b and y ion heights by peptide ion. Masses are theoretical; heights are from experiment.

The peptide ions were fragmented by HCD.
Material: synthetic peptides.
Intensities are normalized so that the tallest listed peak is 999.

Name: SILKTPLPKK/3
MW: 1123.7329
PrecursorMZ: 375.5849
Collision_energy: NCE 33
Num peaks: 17
147.113 280 y1+
186.634 40 y3++
201.123 250 b2+
275.208 240 y2+
291.702 30 y5++
314.207 40 b3+
320.705 20 b6++
372.261 999 y3+
406.274 20 y7++
442.302 70 b4+
462.816 20 y8++
485.345 100 y4+
543.350 250 b5+
582.397 270 y5+
640.403 60 b6+
683.445 280 y6+
811.540 50 y7+

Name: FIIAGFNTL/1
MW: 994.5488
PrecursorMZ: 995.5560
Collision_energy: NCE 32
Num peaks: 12
261.160 999 b2+
347.193 80 y3+
374.244 370 b3+
445.281 80 b4+
494.261 30 y4+
502.302 120 b5+
551.282 30 y5+
622.320 80 y6+
649.371 80 b6+
735.404 50 y7+
763.414 30 b7+
864.461 30 b8+

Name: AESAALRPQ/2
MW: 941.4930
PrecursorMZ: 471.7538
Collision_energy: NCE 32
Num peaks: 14
147.076 20 y1+
201.087 350 b2+
244.129 210 y2+
288.119 70 b3+
292.679 20 y5++
359.156 20 b4+
400.230 160 y3+
430.193 10 b5+
513.314 370 y4+
584.352 559 y5+
655.389 290 y6+
699.378 50 b7+
742.421 999 y7+
871.463 20 y8+

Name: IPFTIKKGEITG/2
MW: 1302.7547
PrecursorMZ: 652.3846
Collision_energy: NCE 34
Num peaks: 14
177.087 260 y2+
211.144 270 b2+
290.171 60 y3+
459.260 90 b4+
473.782 70 y9++
507.803 240 b9++
547.316 120 y10++
595.843 999 y11++
604.330 160 y6+
732.425 220 y7+
845.509 150 y8+
946.557 250 y9+
1014.598 80 b9+
1093.625 270 y10+

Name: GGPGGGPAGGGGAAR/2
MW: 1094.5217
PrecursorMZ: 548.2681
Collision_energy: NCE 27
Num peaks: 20
175.119 10 y1+
212.103 30 b3+
269.124 90 b4+
326.146 110 b5+
357.188 50 y9++
374.215 20 y4+
383.167 200 b6+
385.699 30 y10++
431.236 20 y5+
488.258 50 y6+
491.247 999 y13++
519.757 70 y14++
545.279 140 y7+
551.257 50 b8+
608.279 20 b9+
616.316 30 y8+
713.369 370 y9+
770.390 180 y10+
827.412 150 y11+
884.433 90 y12+

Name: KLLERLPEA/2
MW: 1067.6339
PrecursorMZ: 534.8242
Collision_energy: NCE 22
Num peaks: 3
490.300 666 b8++
827.462 999 y7+
940.546 666 y8+

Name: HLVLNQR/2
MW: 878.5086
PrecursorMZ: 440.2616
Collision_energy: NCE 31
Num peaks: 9
175.119 80 y1+
251.150 490 b2+
303.178 60 y2+
350.219 60 b3+
417.220 60 y3+
463.303 20 b4+
530.305 260 y4+
629.373 999 y5+
742.457 559 y6+

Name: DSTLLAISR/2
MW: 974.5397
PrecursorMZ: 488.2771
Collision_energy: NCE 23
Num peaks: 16
175.119 30 y1+
203.066 90 b2+
262.151 140 y2+
280.182 10 y5++
304.114 160 b3+
336.724 30 y6++
375.235 260 y3+
387.248 100 y7++
417.198 220 b4+
446.272 839 y4+
530.282 130 b5+
559.356 999 y5+
601.319 70 b6+
672.440 310 y6+
714.403 10 b7+
773.488 150 y7+

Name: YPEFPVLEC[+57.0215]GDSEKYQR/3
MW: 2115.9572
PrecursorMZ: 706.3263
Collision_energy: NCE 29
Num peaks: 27
175.119 83 y1+
261.123 166 b2+
297.672 17 y4++
303.178 33 y2+
390.166 166 b3+
405.709 50 y6++
466.241 67 y3+
491.733 33 y8++
537.234 67 b4+
571.748 117 y9++
594.336 67 y4+
636.270 33 y10++
692.812 183 y11++
723.378 33 y5+
733.356 33 b6+
742.346 83 y12++
790.872 999 y13++
810.410 100 y6+
846.440 50 b7+
864.406 383 y14++
925.437 33 y7+
928.928 183 y15++
977.454 83 y16++
982.459 83 y8+
1142.490 150 y9+
1271.532 100 y10+
1384.616 100 y11+

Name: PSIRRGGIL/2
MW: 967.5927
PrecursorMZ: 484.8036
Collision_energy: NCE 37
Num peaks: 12
132.102 999 y1+
185.092 714 b2+
245.186 178 y2+
305.693 285 b5++
334.204 143 b6++
362.714 749 b7++
392.761 357 y7++
419.256 999 b8++
436.277 357 y8++
454.277 250 b4+
515.330 285 y5+
871.547 178 y8+